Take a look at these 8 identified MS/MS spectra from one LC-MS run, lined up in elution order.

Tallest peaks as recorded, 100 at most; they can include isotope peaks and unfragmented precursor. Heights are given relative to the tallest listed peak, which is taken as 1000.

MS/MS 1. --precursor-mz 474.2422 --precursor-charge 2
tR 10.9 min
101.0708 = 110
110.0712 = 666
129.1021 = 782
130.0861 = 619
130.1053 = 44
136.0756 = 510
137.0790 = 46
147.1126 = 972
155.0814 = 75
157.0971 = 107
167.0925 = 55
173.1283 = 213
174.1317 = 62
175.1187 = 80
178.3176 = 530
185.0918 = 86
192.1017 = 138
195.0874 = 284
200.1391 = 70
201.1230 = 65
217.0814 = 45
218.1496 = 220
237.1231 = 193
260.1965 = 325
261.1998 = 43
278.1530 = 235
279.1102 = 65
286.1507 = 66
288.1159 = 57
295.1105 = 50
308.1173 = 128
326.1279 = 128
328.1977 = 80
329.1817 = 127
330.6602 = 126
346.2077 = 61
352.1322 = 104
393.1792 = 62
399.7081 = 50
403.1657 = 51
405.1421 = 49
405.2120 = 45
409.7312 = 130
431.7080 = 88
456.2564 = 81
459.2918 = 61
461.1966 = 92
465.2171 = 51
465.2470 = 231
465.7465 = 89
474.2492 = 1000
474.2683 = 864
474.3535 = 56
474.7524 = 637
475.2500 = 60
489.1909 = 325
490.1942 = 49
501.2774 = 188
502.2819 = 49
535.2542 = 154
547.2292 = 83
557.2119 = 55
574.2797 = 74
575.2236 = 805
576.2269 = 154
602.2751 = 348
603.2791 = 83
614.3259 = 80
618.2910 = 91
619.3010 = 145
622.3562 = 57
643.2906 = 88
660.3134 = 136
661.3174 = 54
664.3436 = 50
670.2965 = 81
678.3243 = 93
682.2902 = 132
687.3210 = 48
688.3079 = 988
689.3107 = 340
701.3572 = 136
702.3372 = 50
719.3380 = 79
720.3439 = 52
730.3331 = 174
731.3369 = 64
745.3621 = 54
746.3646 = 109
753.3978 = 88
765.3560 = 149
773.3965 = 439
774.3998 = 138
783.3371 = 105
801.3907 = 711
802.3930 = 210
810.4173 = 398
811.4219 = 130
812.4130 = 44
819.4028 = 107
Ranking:
- HGMYLQAK | 0.99
Monoisotopic mass: 946.4695 Da
Error: +0.4 ppm
Bond coverage: 7 of 7
Ion assignments:
* 147.1126 = y1
* 218.1496 = y2
* 346.2077 = y3
* 459.2918 = y4
* 622.3562 = y5
* 753.3978 = y6
* 810.4173 = y7
* 195.0874 = b2
* 326.1279 = b3
* 489.1909 = b4
* 602.2751 = b5
* 730.3331 = b6
* 129.1021 = y1-H2O
* 130.0861 = y1-NH3
* 200.1391 = y2-H2O
* 201.1230 = y2-NH3
* 328.1977 = y3-H2O
* 329.1817 = y3-NH3
* 308.1173 = b3-H2O
* 167.0925 = a2
* 461.1966 = a4
* 574.2797 = a5
* 702.3372 = a6
* 352.1322 = int. GMY
* 405.2120 = int. YLQ
* 465.2171 = int. GMYL
* 101.0708 = imm Q
* 110.0712 = imm H
* 136.0756 = imm Y
* 130.1053 = y1-H2O isotope
* 137.0790 = imm Y isotope
* 490.1942 = b4 isotope
* 603.2791 = b5 isotope
* 731.3369 = b6 isotope
* 811.4219 = y7 isotope
Apparently also in the isolation window: YTM[Oxidation]AADMK (2+, m/z 473.70): y2 278.1530, y3 393.1792, y5 535.2542, y6 682.2902, y7 783.3371

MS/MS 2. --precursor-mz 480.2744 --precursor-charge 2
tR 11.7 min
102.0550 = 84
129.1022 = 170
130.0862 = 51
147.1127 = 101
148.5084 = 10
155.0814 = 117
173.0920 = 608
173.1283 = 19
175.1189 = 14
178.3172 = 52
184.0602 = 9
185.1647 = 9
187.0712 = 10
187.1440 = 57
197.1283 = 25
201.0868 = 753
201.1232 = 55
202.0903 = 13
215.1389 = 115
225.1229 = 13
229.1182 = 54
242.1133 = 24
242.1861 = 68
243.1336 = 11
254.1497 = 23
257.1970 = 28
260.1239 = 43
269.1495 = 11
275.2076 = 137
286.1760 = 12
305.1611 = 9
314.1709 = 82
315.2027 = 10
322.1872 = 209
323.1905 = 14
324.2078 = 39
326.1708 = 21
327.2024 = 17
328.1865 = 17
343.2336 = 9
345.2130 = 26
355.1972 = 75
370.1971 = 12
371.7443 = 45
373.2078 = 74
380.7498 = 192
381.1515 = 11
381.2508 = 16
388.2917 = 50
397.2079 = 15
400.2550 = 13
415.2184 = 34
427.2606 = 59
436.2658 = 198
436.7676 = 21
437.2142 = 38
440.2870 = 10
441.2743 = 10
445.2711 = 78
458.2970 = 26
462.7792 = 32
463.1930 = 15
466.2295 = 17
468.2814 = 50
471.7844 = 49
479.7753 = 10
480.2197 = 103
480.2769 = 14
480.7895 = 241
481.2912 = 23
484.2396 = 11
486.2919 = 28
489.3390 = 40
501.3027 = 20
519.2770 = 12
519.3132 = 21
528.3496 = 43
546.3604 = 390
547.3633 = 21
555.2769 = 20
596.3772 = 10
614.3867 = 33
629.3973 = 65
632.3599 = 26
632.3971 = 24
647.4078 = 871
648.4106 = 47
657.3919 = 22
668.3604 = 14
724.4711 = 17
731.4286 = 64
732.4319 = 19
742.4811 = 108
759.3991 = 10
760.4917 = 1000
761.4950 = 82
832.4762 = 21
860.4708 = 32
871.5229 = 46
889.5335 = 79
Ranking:
- VEVLDEKK | 0.90
Monoisotopic mass: 958.5335 Da
Error: +0.8 ppm
Bond coverage: 6 of 7
Ion assignments:
* 147.1127 = y1
* 275.2076 = y2
* 519.2770 = y4
* 632.3599 = y5
* 731.4286 = y6
* 860.4708 = y7
* 229.1182 = b2
* 328.1865 = b3
* 441.2743 = b4
* 129.1022 = y1-H2O
* 130.0862 = y1-NH3
* 257.1970 = y2-H2O
* 201.1232 = a2
* 480.2769 = p++
* 102.0550 = imm E
* 732.4319 = y6 isotope

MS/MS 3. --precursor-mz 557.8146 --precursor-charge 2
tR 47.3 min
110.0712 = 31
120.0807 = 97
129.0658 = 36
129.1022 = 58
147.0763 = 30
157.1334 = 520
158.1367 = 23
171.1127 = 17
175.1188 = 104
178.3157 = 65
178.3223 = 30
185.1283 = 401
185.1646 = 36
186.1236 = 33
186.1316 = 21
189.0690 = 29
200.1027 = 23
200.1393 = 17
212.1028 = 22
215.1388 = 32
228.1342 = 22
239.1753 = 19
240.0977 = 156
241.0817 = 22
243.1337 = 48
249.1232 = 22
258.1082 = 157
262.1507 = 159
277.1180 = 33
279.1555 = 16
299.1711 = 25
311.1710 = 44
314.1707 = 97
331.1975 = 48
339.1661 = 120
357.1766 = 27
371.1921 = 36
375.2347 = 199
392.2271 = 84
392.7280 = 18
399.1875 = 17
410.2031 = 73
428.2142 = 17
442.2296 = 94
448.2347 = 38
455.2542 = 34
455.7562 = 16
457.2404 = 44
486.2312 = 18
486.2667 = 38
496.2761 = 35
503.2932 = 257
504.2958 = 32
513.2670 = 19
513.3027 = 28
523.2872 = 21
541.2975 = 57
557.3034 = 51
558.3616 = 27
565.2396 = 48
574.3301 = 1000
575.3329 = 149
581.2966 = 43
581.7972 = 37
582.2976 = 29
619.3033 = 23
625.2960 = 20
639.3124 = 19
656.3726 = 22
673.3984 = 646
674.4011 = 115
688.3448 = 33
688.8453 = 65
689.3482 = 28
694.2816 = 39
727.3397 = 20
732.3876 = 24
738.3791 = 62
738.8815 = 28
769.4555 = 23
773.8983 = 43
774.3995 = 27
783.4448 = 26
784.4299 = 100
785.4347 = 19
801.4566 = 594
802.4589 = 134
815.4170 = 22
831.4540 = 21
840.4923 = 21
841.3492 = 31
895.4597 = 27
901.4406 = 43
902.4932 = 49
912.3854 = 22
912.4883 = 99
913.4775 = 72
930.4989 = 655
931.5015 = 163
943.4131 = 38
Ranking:
- ALEQVAQLSR | 0.99
Monoisotopic mass: 1113.6142 Da
Error: +0.4 ppm
Bond coverage: 8 of 9
Ion assignments:
* 175.1188 = y1
* 262.1507 = y2
* 375.2347 = y3
* 503.2932 = y4
* 574.3301 = y5
* 673.3984 = y6
* 801.4566 = y7
* 930.4989 = y8
* 185.1283 = b2
* 314.1707 = b3
* 442.2296 = b4
* 541.2975 = b5
* 486.2667 = y4-NH3
* 279.1555 = y5-NH3++
* 656.3726 = y6-NH3
* 783.4448 = y7-H2O
* 784.4299 = y7-NH3
* 392.2271 = y7-H2O++
* 912.4883 = y8-H2O
* 913.4775 = y8-NH3
* 457.2404 = y8-NH3++
* 523.2872 = b5-H2O
* 157.1334 = a2
* 513.3027 = a5
* 171.1127 = int. VA
* 200.1027 = int. AQ
* 200.1393 = int. QV-CO
* 215.1388 = int. LE-CO
* 228.1342 = int. QV
* 240.0977 = int. EQ-H2O
* 243.1337 = int. LE
* 258.1082 = int. EQ
* 299.1711 = int. QVA
* 339.1661 = int. EQV-H2O
* 357.1766 = int. EQV
* 371.1921 = int. LEQ
* 428.2142 = int. EQVA
* 158.1367 = a2 isotope
* 186.1316 = b2 isotope
* 392.7280 = y7-H2O++ isotope
* 504.2958 = y4 isotope
* 575.3329 = y5 isotope
* 674.4011 = y6 isotope
* 785.4347 = y7-NH3 isotope
* 802.4589 = y7 isotope
* 931.5015 = y8 isotope

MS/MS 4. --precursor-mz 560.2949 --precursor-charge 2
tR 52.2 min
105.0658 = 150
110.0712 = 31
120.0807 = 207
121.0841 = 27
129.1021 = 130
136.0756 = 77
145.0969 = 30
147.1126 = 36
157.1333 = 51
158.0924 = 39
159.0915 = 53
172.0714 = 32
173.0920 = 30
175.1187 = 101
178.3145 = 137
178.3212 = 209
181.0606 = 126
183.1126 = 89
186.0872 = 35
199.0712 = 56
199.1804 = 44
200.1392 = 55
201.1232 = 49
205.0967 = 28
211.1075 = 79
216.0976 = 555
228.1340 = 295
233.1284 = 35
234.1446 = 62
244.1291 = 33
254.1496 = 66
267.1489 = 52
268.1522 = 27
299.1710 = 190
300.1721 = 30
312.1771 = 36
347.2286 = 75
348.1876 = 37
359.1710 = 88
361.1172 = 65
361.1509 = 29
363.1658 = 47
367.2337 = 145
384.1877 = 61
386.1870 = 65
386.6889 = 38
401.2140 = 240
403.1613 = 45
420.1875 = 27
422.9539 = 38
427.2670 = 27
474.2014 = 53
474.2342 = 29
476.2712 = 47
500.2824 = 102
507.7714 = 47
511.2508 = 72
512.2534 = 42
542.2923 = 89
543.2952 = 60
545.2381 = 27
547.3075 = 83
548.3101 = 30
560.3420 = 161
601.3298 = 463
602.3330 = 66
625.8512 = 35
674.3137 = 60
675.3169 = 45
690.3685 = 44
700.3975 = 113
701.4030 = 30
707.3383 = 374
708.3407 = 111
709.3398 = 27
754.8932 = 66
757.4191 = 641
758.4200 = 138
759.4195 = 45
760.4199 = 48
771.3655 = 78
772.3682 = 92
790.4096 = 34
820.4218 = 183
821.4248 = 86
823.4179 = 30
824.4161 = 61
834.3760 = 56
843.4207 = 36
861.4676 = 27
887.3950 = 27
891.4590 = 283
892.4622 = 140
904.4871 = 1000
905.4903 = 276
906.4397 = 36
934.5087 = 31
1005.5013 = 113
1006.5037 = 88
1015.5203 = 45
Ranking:
- SQFGVTVPER | 0.99
Monoisotopic mass: 1118.5720 Da
Error: +2.9 ppm
Bond coverage: 7 of 9
Ion assignments:
* 175.1187 = y1
* 401.2140 = y3
* 500.2824 = y4
* 601.3298 = y5
* 700.3975 = y6
* 757.4191 = y7
* 904.4871 = y8
* 216.0976 = b2
* 363.1658 = b3
* 420.1875 = b4
* 158.0924 = y1-NH3
* 384.1877 = y3-NH3
* 1015.5203 = y9-NH3
* 507.7714 = y9-H2O++
* 199.0712 = b2-NH3
* 403.1613 = b4-NH3
* 183.1126 = int. VT-H2O
* 201.1232 = int. VT
* 205.0967 = int. FG
* 120.0807 = imm F
* 121.0841 = imm F isotope
* 602.3330 = y5 isotope
* 701.4030 = y6 isotope
* 758.4200 = y7 isotope
* 759.4195 = y7 2nd isotope
* 905.4903 = y8 isotope

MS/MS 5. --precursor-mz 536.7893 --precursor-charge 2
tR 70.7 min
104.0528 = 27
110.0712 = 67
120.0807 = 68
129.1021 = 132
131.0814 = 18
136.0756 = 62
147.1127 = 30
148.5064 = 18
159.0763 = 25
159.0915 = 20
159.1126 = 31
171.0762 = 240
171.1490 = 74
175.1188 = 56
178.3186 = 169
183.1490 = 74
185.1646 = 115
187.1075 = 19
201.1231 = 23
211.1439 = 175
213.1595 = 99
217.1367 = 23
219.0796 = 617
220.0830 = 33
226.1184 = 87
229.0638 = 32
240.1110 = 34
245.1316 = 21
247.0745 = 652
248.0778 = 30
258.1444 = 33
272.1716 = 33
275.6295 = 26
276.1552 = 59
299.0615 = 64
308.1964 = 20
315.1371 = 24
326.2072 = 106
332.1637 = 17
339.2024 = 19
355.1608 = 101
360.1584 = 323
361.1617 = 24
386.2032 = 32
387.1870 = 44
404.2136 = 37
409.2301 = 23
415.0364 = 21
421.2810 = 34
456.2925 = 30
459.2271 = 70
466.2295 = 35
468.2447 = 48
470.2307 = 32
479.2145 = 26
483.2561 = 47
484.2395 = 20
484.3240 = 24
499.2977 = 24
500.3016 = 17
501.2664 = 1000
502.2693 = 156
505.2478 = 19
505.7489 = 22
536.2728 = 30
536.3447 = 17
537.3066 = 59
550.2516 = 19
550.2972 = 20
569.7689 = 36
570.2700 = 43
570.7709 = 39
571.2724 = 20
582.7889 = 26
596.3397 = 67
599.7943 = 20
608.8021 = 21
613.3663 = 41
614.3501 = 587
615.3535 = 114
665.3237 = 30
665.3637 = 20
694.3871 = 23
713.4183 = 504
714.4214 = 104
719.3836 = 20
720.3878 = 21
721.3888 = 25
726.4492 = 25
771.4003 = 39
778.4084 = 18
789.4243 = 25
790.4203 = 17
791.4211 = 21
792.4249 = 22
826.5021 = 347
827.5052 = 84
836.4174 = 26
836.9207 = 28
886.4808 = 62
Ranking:
- DMLVLPQEK | 0.99
Monoisotopic mass: 1071.5634 Da
Error: +0.6 ppm
Bond coverage: 7 of 8
Ion assignments:
* 147.1127 = y1
* 276.1552 = y2
* 404.2136 = y3
* 501.2664 = y4
* 614.3501 = y5
* 713.4183 = y6
* 826.5021 = y7
* 247.0745 = b2
* 360.1584 = b3
* 459.2271 = b4
* 129.1021 = y1-H2O
* 258.1444 = y2-H2O
* 386.2032 = y3-H2O
* 387.1870 = y3-NH3
* 483.2561 = y4-H2O
* 484.2395 = y4-NH3
* 596.3397 = y5-H2O
* 229.0638 = b2-H2O
* 219.0796 = a2
* 332.1637 = a3
* 183.1490 = int. LP-CO
* 185.1646 = int. LV-CO
* 211.1439 = int. LP
* 213.1595 = int. LV
* 217.1367 = int. ML-CO
* 226.1184 = int. PQ
* 245.1316 = int. ML
* 339.2024 = int. LPQ
* 355.1608 = int. PQE
* 468.2447 = int. LPQE
* 104.0528 = imm M
* 220.0830 = a2 isotope
* 248.0778 = b2 isotope
* 361.1617 = b3 isotope
* 502.2693 = y4 isotope
* 615.3535 = y5 isotope
* 714.4214 = y6 isotope
* 827.5052 = y7 isotope

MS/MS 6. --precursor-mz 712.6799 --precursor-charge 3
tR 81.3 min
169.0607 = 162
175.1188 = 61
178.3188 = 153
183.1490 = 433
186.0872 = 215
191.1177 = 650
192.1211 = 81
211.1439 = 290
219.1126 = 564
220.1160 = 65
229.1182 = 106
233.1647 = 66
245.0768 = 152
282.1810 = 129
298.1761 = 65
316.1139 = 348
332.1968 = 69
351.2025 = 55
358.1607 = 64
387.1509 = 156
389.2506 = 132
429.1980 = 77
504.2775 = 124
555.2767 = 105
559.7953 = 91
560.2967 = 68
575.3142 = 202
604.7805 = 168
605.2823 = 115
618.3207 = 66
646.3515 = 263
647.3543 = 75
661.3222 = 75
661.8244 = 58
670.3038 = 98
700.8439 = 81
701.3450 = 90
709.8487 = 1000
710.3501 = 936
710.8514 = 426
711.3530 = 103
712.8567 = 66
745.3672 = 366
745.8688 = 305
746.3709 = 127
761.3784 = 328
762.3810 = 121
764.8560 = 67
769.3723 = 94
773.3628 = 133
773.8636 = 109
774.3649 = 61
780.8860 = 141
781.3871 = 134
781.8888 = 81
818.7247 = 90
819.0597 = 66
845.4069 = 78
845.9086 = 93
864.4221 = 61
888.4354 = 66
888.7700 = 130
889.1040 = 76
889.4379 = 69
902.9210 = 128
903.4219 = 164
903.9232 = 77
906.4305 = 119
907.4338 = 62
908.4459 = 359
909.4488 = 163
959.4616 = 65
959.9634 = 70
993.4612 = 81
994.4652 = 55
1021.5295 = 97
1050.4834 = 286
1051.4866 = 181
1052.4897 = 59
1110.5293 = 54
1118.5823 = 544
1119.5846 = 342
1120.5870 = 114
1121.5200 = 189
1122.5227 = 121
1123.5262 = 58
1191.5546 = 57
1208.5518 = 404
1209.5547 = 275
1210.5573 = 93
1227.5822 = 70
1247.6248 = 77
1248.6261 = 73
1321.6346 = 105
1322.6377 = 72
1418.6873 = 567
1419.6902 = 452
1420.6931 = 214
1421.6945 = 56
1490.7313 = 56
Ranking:
- AFLDEAAPLSAGSHVDSTGYK | 0.99
Monoisotopic mass: 2135.0171 Da
Error: +0.4 ppm
Bond coverage: 15 of 20
Ion assignments:
* 555.2767 = y5
* 670.3038 = y6
* 769.3723 = y7
* 906.4305 = y8
* 993.4612 = y9
* 1050.4834 = y10
* 1121.5200 = y11
* 1208.5518 = y12
* 604.7805 = y12++
* 1321.6346 = y13
* 661.3222 = y13++
* 1418.6873 = y14
* 709.8487 = y14++
* 745.3672 = y15++
* 780.8860 = y16++
* 845.4069 = y17++
* 902.9210 = y18++
* 959.4616 = y19++
* 219.1126 = b2
* 332.1968 = b3
* 700.8439 = y14-H2O++
* 191.1177 = a2
* 183.1490 = int. PL-CO
* 211.1439 = int. PL
* 229.1182 = int. LD
* 245.0768 = int. DE
* 282.1810 = int. APL
* 298.1761 = int. PLS
* 316.1139 = int. DEA
* 358.1607 = int. LDE
* 387.1509 = int. DEAA
* 429.1980 = int. LDEA
* 192.1211 = a2 isotope
* 220.1160 = b2 isotope
* 605.2823 = y12++ isotope
* 661.8244 = y13++ isotope
* 701.3450 = y14-H2O++ isotope
* 710.3501 = y14++ isotope
* 710.8514 = y14++ 2nd isotope
* 711.3530 = y14++ 3rd isotope
* 745.8688 = y15++ isotope
* 746.3709 = y15++ 2nd isotope
* 781.3871 = y16++ isotope
* 781.8888 = y16++ 2nd isotope
* 845.9086 = y17++ isotope
* 903.4219 = y18++ isotope
* 903.9232 = y18++ 2nd isotope
* 907.4338 = y8 isotope
* 959.9634 = y19++ isotope
* 994.4652 = y9 isotope
* 1051.4866 = y10 isotope
* 1052.4897 = y10 2nd isotope
* 1122.5227 = y11 isotope
* 1123.5262 = y11 2nd isotope
* 1209.5547 = y12 isotope
* 1210.5573 = y12 2nd isotope
* 1322.6377 = y13 isotope
* 1419.6902 = y14 isotope
* 1420.6931 = y14 2nd isotope
* 1421.6945 = y14 3rd isotope
Apparently also in the isolation window: GQPLAYNKDNQEDKEPLFDAADTLR (4+, m/z 712.85): y1 175.1188, b2 186.0872, y3 389.2506, y4 504.2775, y5 575.3142, y6 646.3515, y7 761.3784, y8 908.4459, y9 1021.5295, y10 1118.5823, y11 1247.6248

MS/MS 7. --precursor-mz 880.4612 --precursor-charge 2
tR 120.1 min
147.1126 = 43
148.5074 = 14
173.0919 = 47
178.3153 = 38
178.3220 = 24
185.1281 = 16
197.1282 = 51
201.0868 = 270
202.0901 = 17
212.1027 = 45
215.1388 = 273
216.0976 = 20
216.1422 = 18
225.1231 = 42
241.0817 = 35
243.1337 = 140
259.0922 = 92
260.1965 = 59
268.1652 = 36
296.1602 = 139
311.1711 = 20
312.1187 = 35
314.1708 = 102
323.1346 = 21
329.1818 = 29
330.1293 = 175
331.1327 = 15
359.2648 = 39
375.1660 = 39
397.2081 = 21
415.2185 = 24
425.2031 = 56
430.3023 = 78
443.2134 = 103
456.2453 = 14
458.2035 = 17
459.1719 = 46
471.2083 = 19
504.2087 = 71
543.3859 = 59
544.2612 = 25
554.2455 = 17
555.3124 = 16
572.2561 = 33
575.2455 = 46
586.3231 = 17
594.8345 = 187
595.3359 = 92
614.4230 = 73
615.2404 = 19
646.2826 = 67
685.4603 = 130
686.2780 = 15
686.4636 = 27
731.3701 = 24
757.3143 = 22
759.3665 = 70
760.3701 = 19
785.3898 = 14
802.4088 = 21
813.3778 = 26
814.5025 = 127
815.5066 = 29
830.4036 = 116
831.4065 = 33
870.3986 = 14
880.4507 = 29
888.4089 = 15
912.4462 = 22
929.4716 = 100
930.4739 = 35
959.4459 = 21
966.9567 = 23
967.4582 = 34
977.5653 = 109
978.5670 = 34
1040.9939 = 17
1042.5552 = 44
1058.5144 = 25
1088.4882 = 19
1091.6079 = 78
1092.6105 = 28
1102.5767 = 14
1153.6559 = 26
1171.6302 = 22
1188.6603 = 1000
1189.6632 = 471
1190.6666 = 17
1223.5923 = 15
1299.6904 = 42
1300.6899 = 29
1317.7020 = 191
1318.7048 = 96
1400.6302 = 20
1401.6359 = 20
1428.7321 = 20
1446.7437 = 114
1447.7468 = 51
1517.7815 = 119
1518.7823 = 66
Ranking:
- EIAEEPNYEAALAVLK | 0.99
Monoisotopic mass: 1758.9040 Da
Error: +2.2 ppm
Bond coverage: 14 of 15
Ion assignments:
* 147.1126 = y1
* 260.1965 = y2
* 359.2648 = y3
* 430.3023 = y4
* 543.3859 = y5
* 614.4230 = y6
* 685.4603 = y7
* 814.5025 = y8
* 977.5653 = y9
* 1091.6079 = y10
* 1188.6603 = y11
* 594.8345 = y11++
* 1317.7020 = y12
* 1446.7437 = y13
* 1517.7815 = y14
* 243.1337 = b2
* 314.1708 = b3
* 443.2134 = b4
* 572.2561 = b5
* 1171.6302 = y11-NH3
* 586.3231 = y11-NH3++
* 1299.6904 = y12-H2O
* 1428.7321 = y13-H2O
* 225.1231 = b2-H2O
* 296.1602 = b3-H2O
* 425.2031 = b4-H2O
* 554.2455 = b5-H2O
* 215.1388 = a2
* 415.2185 = a4
* 544.2612 = a5
* 173.0919 = int. AE-CO
* 185.1281 = int. IA
* 201.0868 = int. AE
* 212.1027 = int. PN
* 241.0817 = int. EE-H2O
* 259.0922 = int. EE
* 312.1187 = int. AEE-H2O
* 330.1293 = int. AEE
* 375.1660 = int. PNY
* 504.2087 = int. EPNY
* 575.2455 = int. PNYEA
* 646.2826 = int. PNYEAA
* 202.0901 = int. AE isotope
* 216.1422 = a2 isotope
* 331.1327 = int. AEE isotope
* 595.3359 = y11++ isotope
* 686.4636 = y7 isotope
* 815.5066 = y8 isotope
* 978.5670 = y9 isotope
* 1092.6105 = y10 isotope
* 1189.6632 = y11 isotope
* 1190.6666 = y11 2nd isotope
* 1300.6899 = y12-H2O isotope
* 1318.7048 = y12 isotope
* 1447.7468 = y13 isotope
* 1518.7823 = y14 isotope

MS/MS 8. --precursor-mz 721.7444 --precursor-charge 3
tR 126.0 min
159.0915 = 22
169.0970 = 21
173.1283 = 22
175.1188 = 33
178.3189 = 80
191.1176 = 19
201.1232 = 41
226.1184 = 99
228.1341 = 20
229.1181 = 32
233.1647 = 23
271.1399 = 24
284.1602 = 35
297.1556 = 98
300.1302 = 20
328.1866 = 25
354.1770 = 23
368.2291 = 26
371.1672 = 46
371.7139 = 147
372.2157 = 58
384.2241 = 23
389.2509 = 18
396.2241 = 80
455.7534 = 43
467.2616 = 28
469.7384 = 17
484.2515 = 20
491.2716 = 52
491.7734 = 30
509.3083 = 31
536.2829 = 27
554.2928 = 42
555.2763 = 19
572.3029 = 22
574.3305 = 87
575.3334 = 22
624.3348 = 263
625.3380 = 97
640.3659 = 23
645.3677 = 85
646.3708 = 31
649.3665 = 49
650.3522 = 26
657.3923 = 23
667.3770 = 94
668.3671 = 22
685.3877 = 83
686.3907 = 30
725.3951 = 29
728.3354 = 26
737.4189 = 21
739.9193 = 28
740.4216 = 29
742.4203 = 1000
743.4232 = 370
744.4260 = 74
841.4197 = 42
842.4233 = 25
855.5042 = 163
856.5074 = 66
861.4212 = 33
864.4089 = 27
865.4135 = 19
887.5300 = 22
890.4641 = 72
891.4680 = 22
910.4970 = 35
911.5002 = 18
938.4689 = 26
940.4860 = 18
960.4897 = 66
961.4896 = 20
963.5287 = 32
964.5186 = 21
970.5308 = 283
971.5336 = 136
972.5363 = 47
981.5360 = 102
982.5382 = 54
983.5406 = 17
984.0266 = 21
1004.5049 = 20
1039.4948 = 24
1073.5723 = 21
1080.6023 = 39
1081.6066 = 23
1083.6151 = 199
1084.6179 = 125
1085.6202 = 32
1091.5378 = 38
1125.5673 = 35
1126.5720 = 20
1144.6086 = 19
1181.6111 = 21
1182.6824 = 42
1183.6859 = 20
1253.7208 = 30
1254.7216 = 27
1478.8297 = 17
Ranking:
- LSTINGVPQAVIDLPAGQITR | 0.99
Monoisotopic mass: 2162.2059 Da
Error: +2.5 ppm
Bond coverage: 12 of 20
Ion assignments:
* 175.1188 = y1
* 389.2509 = y3
* 574.3305 = y5
* 645.3677 = y6
* 742.4203 = y7
* 371.7139 = y7++
* 855.5042 = y8
* 970.5308 = y9
* 1083.6151 = y10
* 1182.6824 = y11
* 1253.7208 = y12
* 1478.8297 = y14
* 739.9193 = y14++
* 201.1232 = b2
* 685.3877 = b7
* 910.4970 = b9
* 981.5360 = b10
* 1080.6023 = b11
* 725.3951 = y7-NH3
* 284.1602 = b3-H2O
* 667.3770 = b7-H2O
* 668.3671 = b7-NH3
* 963.5287 = b10-H2O
* 173.1283 = a2
* 657.3923 = a7
* 169.0970 = int. PA
* 226.1184 = int. PQ
* 228.1341 = int. IN
* 229.1181 = int. ID
* 271.1399 = int. NGV
* 297.1556 = int. PQA
* 328.1866 = int. VID
* 354.1770 = int. PAGQ
* 384.2241 = int. INGV
* 396.2241 = int. VPQA
* 467.2616 = int. PAGQI
* 509.3083 = int. PQAVI
* 624.3348 = int. PQAVID
* 372.2157 = y7++ isotope
* 575.3334 = y5 isotope
* 625.3380 = int. PQAVID isotope
* 646.3708 = y6 isotope
* 686.3907 = b7 isotope
* 740.4216 = y14++ isotope
* 743.4232 = y7 isotope
* 744.4260 = y7 2nd isotope
* 856.5074 = y8 isotope
* 911.5002 = b9 isotope
* 971.5336 = y9 isotope
* 972.5363 = y9 2nd isotope
* 982.5382 = b10 isotope
* 983.5406 = b10 2nd isotope
* 1081.6066 = b11 isotope
* 1084.6179 = y10 isotope
* 1085.6202 = y10 2nd isotope
* 1183.6859 = y11 isotope
* 1254.7216 = y12 isotope

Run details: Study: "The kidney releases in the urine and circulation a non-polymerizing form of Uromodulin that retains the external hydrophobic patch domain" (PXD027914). Recorded for this sample: organism: Homo sapiens; method: Orbitrap Fusion Lumos, trypsin digest, EThcD. Digestion protease: trypsin. Peptides were fragmented with HCD.